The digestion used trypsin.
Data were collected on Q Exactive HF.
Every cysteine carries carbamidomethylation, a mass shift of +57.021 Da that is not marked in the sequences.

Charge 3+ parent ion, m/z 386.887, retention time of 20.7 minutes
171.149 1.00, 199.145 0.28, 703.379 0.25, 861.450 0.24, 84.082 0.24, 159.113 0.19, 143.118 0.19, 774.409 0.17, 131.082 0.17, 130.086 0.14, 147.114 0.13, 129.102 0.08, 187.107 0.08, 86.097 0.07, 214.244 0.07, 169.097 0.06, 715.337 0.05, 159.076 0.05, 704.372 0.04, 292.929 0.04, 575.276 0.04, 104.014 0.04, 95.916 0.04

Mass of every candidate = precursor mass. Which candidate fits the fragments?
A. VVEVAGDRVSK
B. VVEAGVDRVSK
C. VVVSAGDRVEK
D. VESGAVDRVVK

Final answer: C, VVVSAGDRVEK. Matches (b and y ions) = 2 for A, 2 for B, 5 for C and 1 for D.

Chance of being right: 99%
Explained peaks:
171.149,a2
199.145,b2
703.379,y6
861.450,y8
84.082,K-NH3 immonium
159.113,int. VS-CO
774.409,y7
131.082,int. SA-CO
130.086,y1-NH3
147.114,y1
129.102,y1-H2O
187.107,int. VS
169.097,int. VS-H2O
159.076,int. SA